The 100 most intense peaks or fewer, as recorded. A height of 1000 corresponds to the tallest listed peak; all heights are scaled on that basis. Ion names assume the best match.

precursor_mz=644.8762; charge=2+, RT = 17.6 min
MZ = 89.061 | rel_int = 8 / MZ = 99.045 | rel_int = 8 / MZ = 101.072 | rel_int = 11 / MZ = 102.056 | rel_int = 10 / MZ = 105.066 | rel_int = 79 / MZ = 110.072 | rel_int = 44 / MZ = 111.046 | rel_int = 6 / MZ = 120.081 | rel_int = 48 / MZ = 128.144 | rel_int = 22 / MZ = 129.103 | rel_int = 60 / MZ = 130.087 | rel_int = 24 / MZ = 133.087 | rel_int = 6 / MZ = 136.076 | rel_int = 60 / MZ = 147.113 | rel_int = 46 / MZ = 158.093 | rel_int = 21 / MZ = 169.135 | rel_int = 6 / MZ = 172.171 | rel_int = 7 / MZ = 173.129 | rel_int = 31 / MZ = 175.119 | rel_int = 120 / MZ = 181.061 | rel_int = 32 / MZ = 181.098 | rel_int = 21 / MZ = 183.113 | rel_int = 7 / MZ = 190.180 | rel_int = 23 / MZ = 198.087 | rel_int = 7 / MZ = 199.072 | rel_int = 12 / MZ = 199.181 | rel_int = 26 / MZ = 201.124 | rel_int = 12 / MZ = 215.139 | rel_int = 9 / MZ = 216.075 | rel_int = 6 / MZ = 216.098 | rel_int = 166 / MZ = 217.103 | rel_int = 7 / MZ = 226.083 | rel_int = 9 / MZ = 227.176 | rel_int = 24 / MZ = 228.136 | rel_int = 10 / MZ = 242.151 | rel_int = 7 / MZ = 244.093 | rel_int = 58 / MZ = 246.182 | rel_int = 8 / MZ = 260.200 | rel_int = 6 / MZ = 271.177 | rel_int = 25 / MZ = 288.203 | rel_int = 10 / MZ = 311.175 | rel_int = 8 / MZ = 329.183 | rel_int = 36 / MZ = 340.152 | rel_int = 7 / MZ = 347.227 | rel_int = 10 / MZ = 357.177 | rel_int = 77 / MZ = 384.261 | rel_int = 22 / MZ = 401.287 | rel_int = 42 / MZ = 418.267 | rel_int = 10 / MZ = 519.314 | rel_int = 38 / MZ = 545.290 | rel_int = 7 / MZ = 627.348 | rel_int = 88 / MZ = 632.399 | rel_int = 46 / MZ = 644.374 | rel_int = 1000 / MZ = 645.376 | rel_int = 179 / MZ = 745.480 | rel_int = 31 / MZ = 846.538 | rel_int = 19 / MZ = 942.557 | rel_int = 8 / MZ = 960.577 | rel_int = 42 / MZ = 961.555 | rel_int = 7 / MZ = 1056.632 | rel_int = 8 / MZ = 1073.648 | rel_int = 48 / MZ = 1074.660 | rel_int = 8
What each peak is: 147.11 = y1, 246.18 = y2, 347.23 = y3, 418.27 = y4, 519.31 = y5, 632.40 = y6, 745.48 = y7, 846.54 = y8, 960.58 = y9, 1073.65 = y10, 216.10 = b2, 329.18 = b3, 129.10 = y1-H2O, 130.09 = y1-NH3, 942.56 = y9-H2O, 1056.63 = y10-NH3, 198.09 = b2-H2O, 199.07 = b2-NH3, 311.18 = b3-H2O, 101.07 = Q immonium, 217.10 = b2 isotope, 1074.66 = y10 isotope
Top hit: SQLNTIITATVK
Estimated confidence: very strong
Not ruled out: nothing close
Formula: C56H101N15O19
Precursor error: -1.5 ppm
Backbone bonds with an ion: 10 of 11
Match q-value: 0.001

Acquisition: Experimental condition: organism: Anoplocephala perfoliata; material: excretory-secretory products (culture supernatant of adult worms); medium: supplemented DMEM; time: 5 h in vitro maintenance. Digested with trypsin. Mass spectrometer: Q Exactive HF.